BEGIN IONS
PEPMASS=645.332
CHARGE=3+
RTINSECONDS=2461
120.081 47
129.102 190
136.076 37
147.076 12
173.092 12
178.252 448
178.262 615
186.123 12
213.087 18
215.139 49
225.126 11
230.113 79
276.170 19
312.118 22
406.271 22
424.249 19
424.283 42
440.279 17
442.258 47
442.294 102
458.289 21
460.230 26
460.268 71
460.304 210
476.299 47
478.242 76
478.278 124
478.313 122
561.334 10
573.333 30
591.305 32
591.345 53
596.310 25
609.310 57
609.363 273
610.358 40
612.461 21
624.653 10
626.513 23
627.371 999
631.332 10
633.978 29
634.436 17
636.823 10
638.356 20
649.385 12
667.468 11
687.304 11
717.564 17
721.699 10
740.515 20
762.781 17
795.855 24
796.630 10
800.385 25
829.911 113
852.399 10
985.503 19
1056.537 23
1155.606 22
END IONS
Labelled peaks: y6 at 687.304; y7 at 800.385; y9 at 985.503; y10 at 1056.537; y11 at 1155.606; y16++ at 829.911; y17+++ at 596.310; b2 at 276.170; y2-H2O at 213.087; immonium F at 120.081
Best hit: FKGSEMVVAGKLQDRGPD
Match confidence: 0.90
Alternative assignments: n/a
Molecular formula: C83H136N24O27S; Monoisotopic mass: 1932.9727 Da; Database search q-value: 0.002; Neutral mass: 1932.974 Da; Residues the ladder does not order: G3-V7, G10-K11, Q13-D18

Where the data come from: Sample: Homo sapiens. Sample conditions: material: brain tumor tissue; clinical group: medulloblastoma; extract: HLA class II immunoprecipitation (Tü39 and L243). The analysis was done without digesting the sample with a protease. For these measurements the instrument was Orbitrap Fusion Lumos and fragmentation was done by HCD.